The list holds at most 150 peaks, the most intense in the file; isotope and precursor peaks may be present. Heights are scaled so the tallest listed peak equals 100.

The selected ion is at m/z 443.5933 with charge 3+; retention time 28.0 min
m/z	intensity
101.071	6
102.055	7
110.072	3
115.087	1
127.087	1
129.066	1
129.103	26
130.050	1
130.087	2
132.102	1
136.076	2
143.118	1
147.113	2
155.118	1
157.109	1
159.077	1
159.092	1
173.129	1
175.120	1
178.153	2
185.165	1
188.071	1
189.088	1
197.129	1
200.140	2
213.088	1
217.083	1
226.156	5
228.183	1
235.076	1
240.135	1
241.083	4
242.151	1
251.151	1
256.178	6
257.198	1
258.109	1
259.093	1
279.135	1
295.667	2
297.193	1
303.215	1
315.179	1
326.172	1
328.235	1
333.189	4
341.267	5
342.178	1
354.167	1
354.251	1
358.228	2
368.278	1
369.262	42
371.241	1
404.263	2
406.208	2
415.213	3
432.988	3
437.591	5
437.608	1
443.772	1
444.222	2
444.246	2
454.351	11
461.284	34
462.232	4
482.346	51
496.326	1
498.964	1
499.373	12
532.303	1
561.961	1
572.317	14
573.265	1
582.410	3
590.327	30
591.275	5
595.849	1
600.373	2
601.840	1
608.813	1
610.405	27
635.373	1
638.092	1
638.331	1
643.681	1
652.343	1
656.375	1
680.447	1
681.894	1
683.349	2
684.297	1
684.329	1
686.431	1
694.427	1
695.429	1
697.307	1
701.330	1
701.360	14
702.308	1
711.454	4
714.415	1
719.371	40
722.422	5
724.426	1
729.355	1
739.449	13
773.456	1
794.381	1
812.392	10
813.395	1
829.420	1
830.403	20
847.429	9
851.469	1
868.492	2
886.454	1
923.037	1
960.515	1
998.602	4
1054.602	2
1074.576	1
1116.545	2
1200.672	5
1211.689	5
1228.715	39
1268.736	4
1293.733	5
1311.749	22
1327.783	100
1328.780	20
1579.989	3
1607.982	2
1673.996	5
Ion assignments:
y1 +K 147.113
y2 +R 303.215
y3 +T 404.263
y4 +G 461.284
y5 +E 590.327
y5(2+) 295.667
y6 +E 719.371
y7 +Q 847.429
y8 +L 960.515
b2 +RV 256.178
b3 +L 369.262
b4 +L 482.346
b5 +Q 610.405
b6 +E 739.449
b7 +E 868.492
y1-H2O 129.103
y1-NH3 130.087
y5-H2O 572.317
y6-H2O 701.360
y7-H2O 829.420
y7-NH3 830.403
y7-H2O(2+) 415.213
b5-NH3(2+) 297.193
b6-NH3 722.422
b7-NH3 851.469
a2 228.183
a3 341.267
a4 454.351
a5 582.410
a6 711.454
precursor-H2O(3+) 437.591
int GT 159.077
int EE-H2O 241.083
int LQ 242.151
int QE 258.109
int EE 259.093
int GTR 315.179
int EGTR 444.222
imm Q 101.071
imm E 102.055
Proposed sequence: RVLLQEEGTRK
Confidence in the match: firm
Elemental formula: C56H101N19O18
Monoisotopic mass: 1327.7572 Da
Share of listed intensity explained: 55%
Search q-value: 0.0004
Species: Homo sapiens
Order not shown by the fragments: R1-V2

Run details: Sample source (organism): Homo sapiens. A protease was not used on the sample before the peptides were measured. These spectra were measured on Q Exactive HF.